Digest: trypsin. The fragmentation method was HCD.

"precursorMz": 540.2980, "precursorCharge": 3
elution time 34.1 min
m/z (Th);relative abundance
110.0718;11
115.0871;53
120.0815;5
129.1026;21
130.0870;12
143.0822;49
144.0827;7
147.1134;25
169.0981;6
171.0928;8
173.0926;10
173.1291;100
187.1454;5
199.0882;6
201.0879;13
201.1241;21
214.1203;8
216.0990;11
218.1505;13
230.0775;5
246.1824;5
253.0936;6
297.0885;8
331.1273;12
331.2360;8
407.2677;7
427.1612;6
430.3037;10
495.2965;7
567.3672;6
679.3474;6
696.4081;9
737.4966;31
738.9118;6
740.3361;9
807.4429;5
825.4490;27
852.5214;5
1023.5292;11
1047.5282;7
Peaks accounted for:
- 147.11: y1
- 218.15: y2
- 331.24: y3
- 430.30: y4
- 737.50: y7
- 852.52: y8
- 495.30: y9++
- 738.91: y14++
- 143.08: b2
- 214.12: b3
- 129.10: y1-H2O
- 130.09: y1-NH3
- 201.12: y2-NH3
- 115.09: a2
- 173.09: internal AE-CO
- 201.09: internal AE
- 253.09: internal HD
- 407.27: internal PPIV
- 427.16: internal SSHD
- 110.07: H immonium
Potential peptides:
* AAAELSSHDPPIVLAK, 99%
Monoisotopic mass: 1617.8726 Da
Precursor mass error: -0.3 ppm
Backbone bonds with an ion: 9 of 15
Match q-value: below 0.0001